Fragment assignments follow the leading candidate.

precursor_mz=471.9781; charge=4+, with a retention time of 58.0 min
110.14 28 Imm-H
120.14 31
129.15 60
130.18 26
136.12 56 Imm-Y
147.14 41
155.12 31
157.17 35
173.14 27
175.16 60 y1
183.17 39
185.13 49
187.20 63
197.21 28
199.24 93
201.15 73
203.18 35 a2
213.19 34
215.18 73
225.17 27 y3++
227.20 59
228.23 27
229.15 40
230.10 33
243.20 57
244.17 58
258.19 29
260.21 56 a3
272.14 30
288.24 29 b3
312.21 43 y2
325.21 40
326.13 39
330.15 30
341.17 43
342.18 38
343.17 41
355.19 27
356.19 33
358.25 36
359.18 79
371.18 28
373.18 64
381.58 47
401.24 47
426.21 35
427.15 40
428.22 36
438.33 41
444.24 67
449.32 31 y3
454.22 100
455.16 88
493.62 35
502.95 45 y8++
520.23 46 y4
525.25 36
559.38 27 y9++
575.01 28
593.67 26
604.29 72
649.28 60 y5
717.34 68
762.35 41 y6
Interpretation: VMGDYSDIEIIEAHHR (almost certain)
Modified residues: none
Mass error: -0.2 ppm
Backbone bonds with an ion: 9 of 15
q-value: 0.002
Precursor neutral mass: 1883.883 Da
Order taken from the database: V1-G3, D4-D7, E9-I10

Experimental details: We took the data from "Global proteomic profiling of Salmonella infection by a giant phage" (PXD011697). Sample origin: Salmonella phage SPN3US. Recorded for this sample: material: cells; medium: M9CA medium with glucose. Digestion enzyme: trypsin. Instrument | Orbitrap Fusion Lumos. Expect fragment mass errors of up to 0.5 m/z.